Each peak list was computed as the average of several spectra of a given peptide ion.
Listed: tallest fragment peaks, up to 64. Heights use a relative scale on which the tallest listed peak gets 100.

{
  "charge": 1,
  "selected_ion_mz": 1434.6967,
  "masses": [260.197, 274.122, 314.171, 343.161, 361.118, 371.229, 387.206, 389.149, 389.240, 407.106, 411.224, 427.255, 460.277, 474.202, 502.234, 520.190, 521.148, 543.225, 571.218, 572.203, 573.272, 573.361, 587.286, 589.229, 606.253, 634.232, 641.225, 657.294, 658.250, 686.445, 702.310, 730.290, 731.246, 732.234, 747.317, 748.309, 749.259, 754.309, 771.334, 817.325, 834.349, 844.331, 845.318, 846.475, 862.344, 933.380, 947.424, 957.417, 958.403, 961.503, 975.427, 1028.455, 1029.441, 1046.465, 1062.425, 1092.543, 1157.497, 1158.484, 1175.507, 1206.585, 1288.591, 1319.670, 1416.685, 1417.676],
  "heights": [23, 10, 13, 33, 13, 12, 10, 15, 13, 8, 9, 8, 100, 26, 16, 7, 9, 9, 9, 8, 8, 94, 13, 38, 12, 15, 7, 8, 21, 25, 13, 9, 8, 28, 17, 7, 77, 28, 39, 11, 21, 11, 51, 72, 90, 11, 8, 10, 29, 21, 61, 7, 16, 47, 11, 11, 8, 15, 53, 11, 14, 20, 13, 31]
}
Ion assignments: y4 460.277, y5 573.361, b7 862.344, b6 749.259, y7 846.475, b8 975.427, b10 1175.507, b7-NH3 845.318, b9 1046.465, b5 589.229, b3 343.161, parent-NH3 1417.676, b8-NH3 958.403, b6-NH3 732.234, b4 474.202, y6 686.445, y2 260.197, a7 834.349, y8 961.503, y11 1319.670, b9-NH3 1029.441, int(DC[Carbamidomethyl]II) 502.234, int(DC[Carbamidomethyl]I) 389.149, b10-NH3 1158.484, b11 1288.591, int(NMD) 361.118, y3 389.240, parent-H2O 1416.685, int(IAE) 314.171, y3-H2O 371.229, y10 1206.585, y9 1092.543, b7-H2O 844.331, int(C[Carbamidomethyl]II) 387.206, b8-H2O 957.417, int(C[Carbamidomethyl]I) 274.122, int(NMDC[Carbamidomethyl]) 521.148, b6-H2O 731.246, int(IIAE) 427.255, int(MDC[Carbamidomethyl]) 407.106, a8 947.424, b10-H2O 1157.497, int(MDC[Carbamidomethyl]I) 520.190, b9-H2O 1028.455
Sequence: DLNMDC[Carbamidomethyl]IIAEIK (confident, 99%)
Modifications: carbamidomethylation on C6; Molecular formula: C60H103N15O21S2; Calculated monoisotopic mass: 1433.6894 Da; Intensity explained: 82%; Bond coverage: 11 of 11; Order not shown by the fragments: none

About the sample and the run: The sample comes from Homo sapiens. Precursors were fragmented using HCD.